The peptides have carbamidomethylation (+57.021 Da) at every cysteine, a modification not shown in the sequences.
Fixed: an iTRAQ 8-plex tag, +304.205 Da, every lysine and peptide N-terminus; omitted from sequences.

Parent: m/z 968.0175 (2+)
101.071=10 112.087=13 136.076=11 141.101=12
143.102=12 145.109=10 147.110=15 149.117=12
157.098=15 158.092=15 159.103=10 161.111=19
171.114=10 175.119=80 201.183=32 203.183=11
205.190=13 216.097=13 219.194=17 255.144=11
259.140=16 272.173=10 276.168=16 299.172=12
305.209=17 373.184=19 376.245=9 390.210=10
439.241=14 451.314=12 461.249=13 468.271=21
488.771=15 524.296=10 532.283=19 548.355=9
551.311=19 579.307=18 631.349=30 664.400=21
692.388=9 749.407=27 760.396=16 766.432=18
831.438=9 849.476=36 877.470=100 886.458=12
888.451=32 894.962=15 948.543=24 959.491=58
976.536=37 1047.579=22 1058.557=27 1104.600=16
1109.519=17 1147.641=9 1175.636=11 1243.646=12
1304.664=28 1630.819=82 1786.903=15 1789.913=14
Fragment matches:
101.071: Q immonium
112.087: R-NH3 immonium
136.076: Y immonium
158.092: y1-NH3
171.114: int. LG
175.119: y1
216.097: int. NT
259.140: y2-NH3
276.168: y2
299.172: int. LGQ
373.184: y3-NH3
390.210: y3
461.249: y4
532.283: y5
551.311: a2
579.307: b2
631.349: y6
664.400: a3
692.388: b3
749.407: b4
760.396: y7
831.438: y8
849.476: a5
877.470: b5
888.451: y9
948.543: a6
959.491: y10
976.536: b6
1047.579: b7
1058.557: y11
1104.600: b8
1147.641: a9
1175.636: b9
1243.646: y13
1304.664: b10
Top candidate: Q(-nh3)YLGQVAGAEVAANTR (moderate)

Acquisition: Taxonomy: Phaeodactylum tricornutum. Experimental condition: material: cells. The protease here was trypsin. Run on LTQ Orbitrap Velos.